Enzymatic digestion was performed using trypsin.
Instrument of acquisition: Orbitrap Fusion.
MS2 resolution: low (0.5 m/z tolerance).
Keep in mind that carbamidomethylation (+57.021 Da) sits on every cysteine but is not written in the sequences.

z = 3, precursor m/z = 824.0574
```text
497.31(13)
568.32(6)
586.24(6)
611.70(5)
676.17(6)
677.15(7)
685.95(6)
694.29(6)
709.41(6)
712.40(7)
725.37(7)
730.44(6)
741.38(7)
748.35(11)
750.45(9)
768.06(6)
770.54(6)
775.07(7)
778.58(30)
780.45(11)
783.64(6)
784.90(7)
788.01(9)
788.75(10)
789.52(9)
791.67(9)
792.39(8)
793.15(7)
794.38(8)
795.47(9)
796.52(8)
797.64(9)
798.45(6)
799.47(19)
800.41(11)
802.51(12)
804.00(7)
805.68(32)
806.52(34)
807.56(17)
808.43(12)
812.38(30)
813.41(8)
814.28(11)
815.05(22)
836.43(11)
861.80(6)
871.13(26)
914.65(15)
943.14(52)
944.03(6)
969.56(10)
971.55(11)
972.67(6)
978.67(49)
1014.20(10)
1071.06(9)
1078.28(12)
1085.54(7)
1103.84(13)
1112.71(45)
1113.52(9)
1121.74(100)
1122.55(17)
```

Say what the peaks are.
799.47 is y7; 971.55 is y9 +GD; 871.13 is y16(2+); 943.14 is y18(2+) +GS; 978.67 is y19(2+) +A; 1014.20 is y20(2+) +A; 1071.06 is y21(2+) +N; 586.24 is b6; 730.44 is b8 +GS; 685.95 is b14(2+); 750.45 is b15(2+) +E; 836.43 is b17(2+) +GD; 1078.28 is b21(2+); 497.31 is b5-H2O; 568.32 is b6-H2O; 712.40 is b8-H2O; 748.35 is y22(3+) or b22(3+); 914.65 is y8 or y17(2+); 1112.71 is b22-H2O(2+) or y22-H2O(2+); 1121.74 is y22(2+) or b22(2+); 800.41 is y7 iso1; 972.67 is y9 iso1

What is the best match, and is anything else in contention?
  EVTNAAGSPEQKGTEGDPKEESPL, probability 99%